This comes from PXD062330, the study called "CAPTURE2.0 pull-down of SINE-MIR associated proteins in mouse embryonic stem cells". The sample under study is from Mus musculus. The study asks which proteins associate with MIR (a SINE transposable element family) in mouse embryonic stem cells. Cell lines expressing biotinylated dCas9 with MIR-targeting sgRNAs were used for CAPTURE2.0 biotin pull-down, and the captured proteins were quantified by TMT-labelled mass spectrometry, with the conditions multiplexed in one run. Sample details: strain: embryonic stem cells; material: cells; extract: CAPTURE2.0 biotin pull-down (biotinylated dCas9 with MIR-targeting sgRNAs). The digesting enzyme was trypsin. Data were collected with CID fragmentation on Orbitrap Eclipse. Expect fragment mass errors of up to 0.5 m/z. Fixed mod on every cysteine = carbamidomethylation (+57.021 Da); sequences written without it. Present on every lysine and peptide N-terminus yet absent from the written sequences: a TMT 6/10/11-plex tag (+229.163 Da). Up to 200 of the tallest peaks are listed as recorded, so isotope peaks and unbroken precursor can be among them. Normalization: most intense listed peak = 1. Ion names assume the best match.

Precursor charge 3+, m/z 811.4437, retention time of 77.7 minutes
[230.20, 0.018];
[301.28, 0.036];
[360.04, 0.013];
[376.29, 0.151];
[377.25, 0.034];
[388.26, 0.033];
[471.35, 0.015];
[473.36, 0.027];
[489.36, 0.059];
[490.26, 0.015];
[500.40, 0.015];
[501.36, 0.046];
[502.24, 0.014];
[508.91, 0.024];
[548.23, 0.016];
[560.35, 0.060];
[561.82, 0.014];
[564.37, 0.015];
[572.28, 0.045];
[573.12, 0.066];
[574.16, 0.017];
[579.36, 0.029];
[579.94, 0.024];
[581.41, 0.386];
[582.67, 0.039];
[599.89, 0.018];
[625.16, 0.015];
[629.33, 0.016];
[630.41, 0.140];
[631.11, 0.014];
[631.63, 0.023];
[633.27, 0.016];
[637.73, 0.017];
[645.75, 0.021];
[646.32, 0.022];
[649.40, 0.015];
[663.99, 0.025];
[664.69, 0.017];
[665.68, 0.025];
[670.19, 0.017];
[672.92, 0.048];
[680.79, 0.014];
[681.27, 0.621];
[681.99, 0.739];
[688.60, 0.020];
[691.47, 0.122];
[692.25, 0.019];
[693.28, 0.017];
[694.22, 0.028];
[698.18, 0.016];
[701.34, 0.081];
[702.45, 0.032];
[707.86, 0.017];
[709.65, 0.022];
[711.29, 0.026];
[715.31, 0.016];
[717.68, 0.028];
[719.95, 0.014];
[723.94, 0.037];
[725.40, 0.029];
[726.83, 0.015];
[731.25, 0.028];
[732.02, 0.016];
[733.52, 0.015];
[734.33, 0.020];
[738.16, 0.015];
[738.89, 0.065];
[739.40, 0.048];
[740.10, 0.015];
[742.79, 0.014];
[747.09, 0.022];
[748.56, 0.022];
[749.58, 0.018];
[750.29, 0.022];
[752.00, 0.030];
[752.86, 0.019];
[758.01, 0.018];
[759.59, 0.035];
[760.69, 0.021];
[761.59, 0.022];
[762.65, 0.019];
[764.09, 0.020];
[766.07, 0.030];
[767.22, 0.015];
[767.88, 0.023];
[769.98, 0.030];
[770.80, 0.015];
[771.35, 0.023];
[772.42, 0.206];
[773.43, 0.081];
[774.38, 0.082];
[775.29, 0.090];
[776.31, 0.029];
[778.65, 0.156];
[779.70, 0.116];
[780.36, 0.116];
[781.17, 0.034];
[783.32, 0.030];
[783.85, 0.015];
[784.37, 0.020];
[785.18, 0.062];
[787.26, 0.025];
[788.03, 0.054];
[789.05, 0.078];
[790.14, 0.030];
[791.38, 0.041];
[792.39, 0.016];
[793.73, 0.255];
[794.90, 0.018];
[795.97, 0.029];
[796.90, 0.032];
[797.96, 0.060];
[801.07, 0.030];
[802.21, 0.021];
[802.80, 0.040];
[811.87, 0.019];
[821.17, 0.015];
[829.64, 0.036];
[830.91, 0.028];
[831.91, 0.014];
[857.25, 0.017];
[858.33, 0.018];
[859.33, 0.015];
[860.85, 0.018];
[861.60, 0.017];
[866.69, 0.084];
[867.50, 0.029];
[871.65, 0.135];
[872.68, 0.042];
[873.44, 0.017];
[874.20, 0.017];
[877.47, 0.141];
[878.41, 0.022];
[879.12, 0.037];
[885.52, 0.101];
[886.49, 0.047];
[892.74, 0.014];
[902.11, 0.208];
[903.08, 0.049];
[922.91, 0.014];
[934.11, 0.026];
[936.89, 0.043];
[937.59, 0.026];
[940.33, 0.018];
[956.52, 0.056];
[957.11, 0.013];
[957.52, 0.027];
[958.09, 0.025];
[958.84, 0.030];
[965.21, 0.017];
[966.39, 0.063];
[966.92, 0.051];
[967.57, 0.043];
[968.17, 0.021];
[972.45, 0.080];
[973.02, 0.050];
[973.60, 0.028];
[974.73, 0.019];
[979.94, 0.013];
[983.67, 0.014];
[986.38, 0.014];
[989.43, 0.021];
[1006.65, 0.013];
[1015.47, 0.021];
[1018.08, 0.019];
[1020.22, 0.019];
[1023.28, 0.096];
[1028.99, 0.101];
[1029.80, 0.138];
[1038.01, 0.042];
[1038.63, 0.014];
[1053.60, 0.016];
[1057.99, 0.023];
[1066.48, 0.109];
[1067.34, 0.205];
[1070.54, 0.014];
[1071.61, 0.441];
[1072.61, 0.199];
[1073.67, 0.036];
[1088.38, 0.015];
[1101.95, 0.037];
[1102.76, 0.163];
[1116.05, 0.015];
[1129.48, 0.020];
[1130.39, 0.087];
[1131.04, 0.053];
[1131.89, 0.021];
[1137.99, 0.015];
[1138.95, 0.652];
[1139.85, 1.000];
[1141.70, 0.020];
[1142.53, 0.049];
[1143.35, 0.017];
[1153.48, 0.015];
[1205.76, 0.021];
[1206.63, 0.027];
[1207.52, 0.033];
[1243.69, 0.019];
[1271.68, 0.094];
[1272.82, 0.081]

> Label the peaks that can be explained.
376.29 [y(1)]; 489.36 [y(2)]; 560.35 [y(3)]; 691.47 [y(4)]; 877.47 [y(6)]; 581.41 [y(8) 2+]; 681.27 [y(10) 2+]; 738.89 [y(11) 2+]; 774.38 [y(12) 2+]; 866.69 [y(14) 2+]; 902.11 [y(15) 2+]; 1023.28 [y(17) 2+]; 1066.48 [y(18) 2+]; 301.28 [b(1)]; 388.26 [b(2)]; 501.36 [b(3)]; 630.41 [b(4)]; 701.34 [b(5)]; 772.42 [b(6)]; 885.52 [b(7)]; 956.52 [b(8)]; 1071.61 [b(9)]; 1271.68 [b(11)]; 778.65 [b(13) 2+]; 871.65 [b(15) 2+]; 1028.99 [b(18) 2+]; 473.36 [a(3)]; 377.25 [y(1) isotope]; 490.26 [y(2) isotope]; 502.24 [b(3) isotope]; 702.45 [b(5) isotope]; 773.43 [b(6) isotope]; 878.41 [y(6) isotope]; 886.49 [b(7) isotope]; 1072.61 [b(9) isotope]; 1272.82 [b(11) isotope]

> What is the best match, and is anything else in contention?
ASLEAAIADAEQRGEMAIK
P(correct): 99%

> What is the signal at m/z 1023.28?
m/z 1023.28 is y(17) 2+: the last 17 residues (LEAAIADAEQRGEMAIK), charge 2+.